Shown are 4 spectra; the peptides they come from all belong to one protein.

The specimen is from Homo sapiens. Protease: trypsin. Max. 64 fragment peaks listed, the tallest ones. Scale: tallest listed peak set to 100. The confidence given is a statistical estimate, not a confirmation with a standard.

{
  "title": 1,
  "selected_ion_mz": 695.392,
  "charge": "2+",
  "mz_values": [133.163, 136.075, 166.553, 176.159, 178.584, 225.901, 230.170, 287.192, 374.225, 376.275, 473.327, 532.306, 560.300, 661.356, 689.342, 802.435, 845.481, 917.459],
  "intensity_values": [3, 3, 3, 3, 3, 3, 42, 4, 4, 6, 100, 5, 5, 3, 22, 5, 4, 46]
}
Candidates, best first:
1. [+229.1629]-GSWEIDPK[+229.1629]: 99%
Assignments:
mz,ion
230.17,whole tag
287.19,b1
374.23,b2
376.28,y1
473.33,y2
532.31,a3
560.30,b3
689.34,b4
802.44,b5
917.46,b6

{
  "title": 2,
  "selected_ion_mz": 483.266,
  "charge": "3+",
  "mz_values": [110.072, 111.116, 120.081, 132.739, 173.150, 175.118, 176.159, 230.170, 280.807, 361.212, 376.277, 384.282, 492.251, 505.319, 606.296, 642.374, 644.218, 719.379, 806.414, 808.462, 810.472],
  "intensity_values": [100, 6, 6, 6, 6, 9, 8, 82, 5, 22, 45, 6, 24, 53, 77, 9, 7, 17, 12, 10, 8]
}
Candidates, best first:
1. [+229.1629]-MMNLSHEK[+229.1629]: 99%
Assignments:
mz,ion
110.07,Imm-H
230.17,whole tag
361.21,b1
376.28,y1
492.25,b2
505.32,y2
606.30,b3
642.37,y3
719.38,b4
806.41,b5

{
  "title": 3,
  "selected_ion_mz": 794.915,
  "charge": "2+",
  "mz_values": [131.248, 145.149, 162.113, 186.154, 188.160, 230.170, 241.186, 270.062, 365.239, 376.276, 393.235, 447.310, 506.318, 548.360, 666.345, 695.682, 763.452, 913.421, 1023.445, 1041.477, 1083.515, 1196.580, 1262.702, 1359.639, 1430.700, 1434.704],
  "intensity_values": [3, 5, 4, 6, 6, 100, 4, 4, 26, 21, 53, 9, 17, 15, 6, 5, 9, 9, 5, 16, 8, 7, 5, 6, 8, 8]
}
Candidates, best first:
1. [+229.1629]-YLC[+57.0215]C[+57.0215]SQTAK[+229.1629]: 99%
Assignments:
mz,ion
230.17,whole tag
365.24,a1
376.28,y1
393.24,b1
447.31,y2
506.32,b2
548.36,y3
666.35,b3
763.45,y5
913.42,b5
1023.45,b6-H2O
1041.48,b6
1083.52,y7
1196.58,y8

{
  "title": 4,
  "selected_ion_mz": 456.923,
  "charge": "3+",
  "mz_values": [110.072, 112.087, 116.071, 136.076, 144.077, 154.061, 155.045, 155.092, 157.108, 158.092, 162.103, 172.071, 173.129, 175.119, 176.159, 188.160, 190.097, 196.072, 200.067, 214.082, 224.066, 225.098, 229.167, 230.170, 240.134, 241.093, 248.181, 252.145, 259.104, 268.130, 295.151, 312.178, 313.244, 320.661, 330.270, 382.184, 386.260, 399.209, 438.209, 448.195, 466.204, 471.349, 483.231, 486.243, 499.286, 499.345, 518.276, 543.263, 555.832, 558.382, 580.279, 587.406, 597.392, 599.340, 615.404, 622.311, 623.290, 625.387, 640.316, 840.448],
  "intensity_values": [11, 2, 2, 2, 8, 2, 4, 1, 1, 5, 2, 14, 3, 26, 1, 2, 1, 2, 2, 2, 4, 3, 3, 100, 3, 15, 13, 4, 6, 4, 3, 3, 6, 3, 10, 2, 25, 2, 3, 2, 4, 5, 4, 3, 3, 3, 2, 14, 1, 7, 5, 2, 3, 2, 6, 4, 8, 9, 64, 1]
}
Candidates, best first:
1. NGSLK[+229.1629]PGSSHR: 99%
Assignments:
mz,ion
110.07,Imm-H
112.09,Imm-R-NH3
144.08,a2
154.06,b2-H2O
155.05,b2-NH3
157.11,y1-H2O
158.09,y1-NH3
172.07,b2
175.12,y1
225.10,internal-SH
230.17,whole tag
241.09,b3-H2O
259.10,b3
295.15,y2-NH3
312.18,y2
320.66,y6++
382.18,y3-NH3
399.21,y3
466.20,internal-PGSSH
471.35,internal-LK[+229.1629]
486.24,y4
499.29,y7++
543.26,y5
555.83,y8++
558.38,internal-SLK[+229.1629]
615.40,internal-GSLK[+229.1629]
622.31,y6-H2O
623.29,y6-NH3
640.32,y6

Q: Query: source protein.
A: Tyrosine-protein kinase BTK (BTK, Q06187).

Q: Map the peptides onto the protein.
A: YLCCSQTAK (152-160), NGSLKPGSSHR (172-182), GSWEIDPK (393-400), MMNLSHEK (449-456).

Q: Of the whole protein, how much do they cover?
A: The sequence coverage is 36 of 659 residues, equal to 5%.